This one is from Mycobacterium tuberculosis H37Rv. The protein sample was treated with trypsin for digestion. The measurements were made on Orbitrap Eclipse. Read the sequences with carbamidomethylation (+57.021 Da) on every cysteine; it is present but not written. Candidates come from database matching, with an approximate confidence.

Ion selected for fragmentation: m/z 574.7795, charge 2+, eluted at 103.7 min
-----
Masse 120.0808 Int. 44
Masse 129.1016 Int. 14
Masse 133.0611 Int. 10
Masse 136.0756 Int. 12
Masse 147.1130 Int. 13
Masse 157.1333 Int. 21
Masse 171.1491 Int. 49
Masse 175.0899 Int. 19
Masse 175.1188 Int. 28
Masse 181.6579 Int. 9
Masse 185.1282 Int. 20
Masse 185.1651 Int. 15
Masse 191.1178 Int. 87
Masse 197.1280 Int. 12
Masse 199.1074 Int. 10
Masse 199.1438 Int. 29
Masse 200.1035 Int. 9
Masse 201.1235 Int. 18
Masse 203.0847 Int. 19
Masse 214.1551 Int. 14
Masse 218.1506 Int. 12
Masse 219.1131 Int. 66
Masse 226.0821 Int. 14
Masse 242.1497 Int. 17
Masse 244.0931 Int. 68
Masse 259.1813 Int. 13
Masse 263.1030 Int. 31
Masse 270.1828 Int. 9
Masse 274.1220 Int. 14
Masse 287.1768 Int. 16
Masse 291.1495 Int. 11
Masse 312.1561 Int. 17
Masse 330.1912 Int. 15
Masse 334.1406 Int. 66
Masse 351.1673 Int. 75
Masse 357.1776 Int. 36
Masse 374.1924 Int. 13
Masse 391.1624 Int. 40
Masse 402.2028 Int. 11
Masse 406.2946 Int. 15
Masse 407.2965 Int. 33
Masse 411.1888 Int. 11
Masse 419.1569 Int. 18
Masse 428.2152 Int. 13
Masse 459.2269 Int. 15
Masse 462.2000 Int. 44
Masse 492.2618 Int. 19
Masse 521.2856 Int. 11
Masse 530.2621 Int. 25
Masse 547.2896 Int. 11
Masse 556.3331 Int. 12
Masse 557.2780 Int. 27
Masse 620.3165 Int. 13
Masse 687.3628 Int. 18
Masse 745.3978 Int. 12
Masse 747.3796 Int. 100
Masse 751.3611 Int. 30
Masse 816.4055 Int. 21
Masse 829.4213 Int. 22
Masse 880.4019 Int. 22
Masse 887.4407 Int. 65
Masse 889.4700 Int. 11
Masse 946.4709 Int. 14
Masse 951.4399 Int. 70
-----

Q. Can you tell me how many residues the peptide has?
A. Peptide length = 10 residues.

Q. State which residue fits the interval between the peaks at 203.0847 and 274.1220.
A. With a residue mass of 71.0371, alanine (A) matches the gap of 71.0373.

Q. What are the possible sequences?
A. MAAQPEFAQR
Match confidence: 0.98

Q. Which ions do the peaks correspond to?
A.
y1	175.1188
y4	521.2856
y6	747.3796
y6^2	374.1924
y8	946.4709
b2	203.0847
b3	274.1220
a2	175.0899
F immonium	120.0808
Probably mixed in: VVAEMQAVM[+15.9949]R, 2+, precursor 575.29. Ions: b2 199.1438, b3 270.1828, y4 492.2618, b5 530.2621, y5 620.3165, y6 751.3611, y7 880.4019, y8 951.4399